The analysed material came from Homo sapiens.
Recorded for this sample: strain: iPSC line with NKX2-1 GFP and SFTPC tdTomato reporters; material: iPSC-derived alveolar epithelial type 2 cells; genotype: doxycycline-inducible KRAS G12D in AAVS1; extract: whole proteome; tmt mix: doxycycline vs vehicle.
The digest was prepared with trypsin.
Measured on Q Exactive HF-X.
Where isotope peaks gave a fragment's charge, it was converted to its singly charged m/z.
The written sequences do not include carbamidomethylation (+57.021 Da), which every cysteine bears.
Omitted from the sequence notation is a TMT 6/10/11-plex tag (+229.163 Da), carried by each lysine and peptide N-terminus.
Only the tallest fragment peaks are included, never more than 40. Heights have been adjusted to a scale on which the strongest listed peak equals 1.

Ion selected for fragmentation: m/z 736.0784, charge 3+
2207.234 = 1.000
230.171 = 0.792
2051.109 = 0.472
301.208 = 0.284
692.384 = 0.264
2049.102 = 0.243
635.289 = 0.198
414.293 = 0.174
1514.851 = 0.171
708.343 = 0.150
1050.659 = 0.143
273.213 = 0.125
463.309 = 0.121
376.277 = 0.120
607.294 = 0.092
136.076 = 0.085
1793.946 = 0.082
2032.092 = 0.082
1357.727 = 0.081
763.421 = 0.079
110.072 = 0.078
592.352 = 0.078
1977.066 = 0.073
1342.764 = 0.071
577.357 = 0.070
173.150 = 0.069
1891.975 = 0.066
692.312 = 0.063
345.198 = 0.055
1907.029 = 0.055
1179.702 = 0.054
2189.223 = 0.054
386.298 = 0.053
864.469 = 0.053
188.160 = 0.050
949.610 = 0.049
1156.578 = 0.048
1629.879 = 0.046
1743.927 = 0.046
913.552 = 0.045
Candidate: ALYDATYETKESK, 99%
Theoretical neutral mass: 2205.2137 Da
Error: -0.2 ppm
Explained intensity: 49%
Backbone bonds with an ion: 12 of 12
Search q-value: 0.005
Neutral mass: 2205.213 Da
Order not shown by the fragments: none
Assigned peaks:
ion	m/z
y1	376.277
y2	463.309
y3	592.352
y4	949.610
y5	1050.659
y6	1179.702
y7	1342.764
y9	1514.851
y10	1629.879
b1	301.208
b2	414.293
b3	577.357
b4	692.384
b5	763.421
b6	864.469
b8	1156.578
b11	1743.927
a1	273.213
a2	386.298
Y immonium	136.076
cleaved tag	230.171